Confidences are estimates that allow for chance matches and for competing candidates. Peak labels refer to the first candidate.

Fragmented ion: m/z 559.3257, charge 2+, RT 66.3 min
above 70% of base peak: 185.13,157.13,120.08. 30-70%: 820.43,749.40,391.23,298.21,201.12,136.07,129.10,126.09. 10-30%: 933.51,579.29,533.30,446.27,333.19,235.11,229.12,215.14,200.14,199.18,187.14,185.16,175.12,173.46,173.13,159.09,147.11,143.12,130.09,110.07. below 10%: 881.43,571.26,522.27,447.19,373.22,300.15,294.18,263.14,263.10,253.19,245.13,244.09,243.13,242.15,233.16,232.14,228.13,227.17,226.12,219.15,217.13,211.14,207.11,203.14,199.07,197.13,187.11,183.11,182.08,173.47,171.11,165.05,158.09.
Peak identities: Imm-F at 120.08, y1-H2O at 129.10, y1-NH3 at 130.09, GL-CO internal at 143.12, y1 at 147.11, a2 at 157.13, GL internal at 171.11, b2 at 185.13, LL-CO internal at 199.18, PF-CO internal at 217.13, LL internal at 227.17, GLG internal at 228.13, LAG internal at 242.15, PF internal at 245.13, y2 at 294.18, b3 at 298.21, y3-H2O at 373.22, y3 at 391.23, y4 at 522.27, y5 at 579.29, y7 at 749.40, y8 at 820.43, y9 at 933.51
Sequence: ALLAGLGMPFK
Estimated probability: 0.99
Modified residues: none
Precursor error: +0.3 ppm
Intensity explained: 55%
Bonds covered: 8 of 10
Observed mass: 1116.637 Da
Residues the ladder does not order: A1-L2, G5-L6

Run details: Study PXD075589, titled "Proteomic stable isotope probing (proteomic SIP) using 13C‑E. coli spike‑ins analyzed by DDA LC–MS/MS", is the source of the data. Sample conditions: organism: mouse gut microbiome with Escherichia coli spike-in; material: feces peptides spiked with E. coli peptides; treatment: 13C-labeled E. coli peptide spike-in; dose: 50 atom% 13C. The digestion used trypsin. Mass spectrometer: Orbitrap Fusion. Fragmentation method: HCD.